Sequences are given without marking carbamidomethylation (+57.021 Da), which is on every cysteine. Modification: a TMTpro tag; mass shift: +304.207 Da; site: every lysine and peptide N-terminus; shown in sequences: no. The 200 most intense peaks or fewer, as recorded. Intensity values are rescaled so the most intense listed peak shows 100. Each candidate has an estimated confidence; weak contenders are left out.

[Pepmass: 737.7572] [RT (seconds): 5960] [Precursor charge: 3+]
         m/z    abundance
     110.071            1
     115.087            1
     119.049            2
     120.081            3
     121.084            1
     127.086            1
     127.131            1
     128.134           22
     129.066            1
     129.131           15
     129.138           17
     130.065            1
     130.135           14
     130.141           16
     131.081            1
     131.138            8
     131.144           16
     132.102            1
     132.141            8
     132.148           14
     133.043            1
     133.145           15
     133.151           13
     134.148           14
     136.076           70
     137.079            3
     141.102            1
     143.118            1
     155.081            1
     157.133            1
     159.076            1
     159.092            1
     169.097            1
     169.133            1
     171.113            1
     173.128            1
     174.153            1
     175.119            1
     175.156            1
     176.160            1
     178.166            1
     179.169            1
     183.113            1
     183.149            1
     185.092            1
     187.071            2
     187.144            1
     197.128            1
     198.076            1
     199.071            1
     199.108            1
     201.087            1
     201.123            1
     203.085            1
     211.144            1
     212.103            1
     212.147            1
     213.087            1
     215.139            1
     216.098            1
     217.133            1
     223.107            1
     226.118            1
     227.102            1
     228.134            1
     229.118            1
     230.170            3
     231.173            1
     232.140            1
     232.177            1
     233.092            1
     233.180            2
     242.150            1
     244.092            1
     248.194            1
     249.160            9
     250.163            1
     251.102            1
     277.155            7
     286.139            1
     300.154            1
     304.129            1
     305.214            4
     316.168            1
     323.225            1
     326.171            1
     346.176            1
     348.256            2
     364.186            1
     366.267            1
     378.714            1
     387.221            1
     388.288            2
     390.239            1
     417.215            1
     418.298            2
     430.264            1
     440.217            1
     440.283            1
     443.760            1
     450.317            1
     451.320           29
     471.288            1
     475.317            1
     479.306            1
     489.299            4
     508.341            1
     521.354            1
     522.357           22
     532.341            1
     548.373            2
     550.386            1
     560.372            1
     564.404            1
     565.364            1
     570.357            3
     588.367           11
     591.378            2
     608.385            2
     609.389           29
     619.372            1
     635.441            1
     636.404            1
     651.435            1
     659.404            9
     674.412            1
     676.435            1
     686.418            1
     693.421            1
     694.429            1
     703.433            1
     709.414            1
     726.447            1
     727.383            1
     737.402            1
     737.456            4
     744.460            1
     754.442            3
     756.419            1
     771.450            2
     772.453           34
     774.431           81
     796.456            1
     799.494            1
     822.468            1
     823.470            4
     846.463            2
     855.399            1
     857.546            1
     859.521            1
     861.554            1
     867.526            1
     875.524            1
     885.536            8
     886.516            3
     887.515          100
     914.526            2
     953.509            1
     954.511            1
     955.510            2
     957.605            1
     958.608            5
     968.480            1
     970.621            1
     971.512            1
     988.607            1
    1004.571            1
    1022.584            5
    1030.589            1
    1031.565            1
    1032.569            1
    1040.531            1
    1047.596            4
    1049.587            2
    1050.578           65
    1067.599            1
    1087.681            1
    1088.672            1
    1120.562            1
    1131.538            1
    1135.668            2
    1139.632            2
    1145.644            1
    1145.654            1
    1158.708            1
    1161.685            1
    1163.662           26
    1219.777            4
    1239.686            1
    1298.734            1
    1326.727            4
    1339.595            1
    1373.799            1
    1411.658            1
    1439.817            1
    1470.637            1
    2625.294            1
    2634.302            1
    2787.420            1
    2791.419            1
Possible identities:
#1 PSVADLYLYLYSAK: very strong
Chemical formula: C93[13C]14H165N17[15N]4O28
Calculated mass: 2210.2484 Da
Backbone bonds with an ion: 12 of 13
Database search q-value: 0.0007
Protein: Glycine--tRNA ligase (Gars1, Q5I0G4)
Position in protein: 355-368
Organism: Rattus norvegicus
Residues whose order the peaks leave open: P1-S2
Ions assigned: tag reporter = 127.131; tag reporter = 128.134; tag reporter = 129.131; tag reporter = 129.138; tag reporter = 130.135; tag reporter = 130.141; internal SA-CO = 131.081; tag reporter = 131.138; tag reporter = 131.144; tag reporter = 132.141; tag reporter = 132.148; tag reporter = 133.145; tag reporter = 133.151; tag reporter = 134.148; immonium Y = 136.076; immonium Y 13C = 137.079; internal VA-CO = 143.118; internal SA = 159.076; internal VA = 171.113; internal AD = 187.071; internal DL-CO = 201.123; internal YS-CO = 223.107; internal DL = 229.118; internal YS-H2O = 233.092; internal LY-CO = 249.160; internal LY-CO 13C = 250.163; internal YS = 251.102; internal LY = 277.155; internal VAD = 286.139; internal ADL = 300.154; intact tag = 305.214; internal LYS-H2O = 346.176; internal LYS = 364.186; internal LYL = 390.239; internal YLY = 440.217; y1 = 451.320; b2-H2O = 471.288; b2 = 489.299; y2 = 522.357; a3 = 560.372; b3-H2O = 570.357; b3 = 588.367; y3-H2O = 591.378; y3 = 609.389; b4 = 659.404; y4-H2O = 754.442; b5-H2O = 756.419; y4 = 772.453; b5 = 774.431; a6 = 859.521; y5-H2O = 867.526; y5 = 885.536; b6 = 887.515; a7 = 1022.584; y6-H2O = 1030.589; y6-NH3 = 1031.565; b7-H2O = 1032.569; b7 = 1050.578; a8 = 1135.668; b8-H2O = 1145.654; y7 = 1161.685; b8 = 1163.662; a9 = 1298.734; b9 = 1326.727; b10 = 1439.817

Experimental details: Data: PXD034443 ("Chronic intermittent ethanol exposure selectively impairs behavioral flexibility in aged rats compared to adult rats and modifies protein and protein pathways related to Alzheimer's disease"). The sample was prepared from Rattus norvegicus. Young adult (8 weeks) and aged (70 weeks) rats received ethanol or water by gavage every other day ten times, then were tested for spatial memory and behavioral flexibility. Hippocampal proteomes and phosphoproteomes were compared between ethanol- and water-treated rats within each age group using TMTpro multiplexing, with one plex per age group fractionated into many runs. Conditions of this sample: material: hippocampus; time: aged (70 weeks old at start); tmt mix: ethanol gavage and water gavage rats; fraction: 21. The digest was prepared with trypsin. Acquired on Q Exactive HF.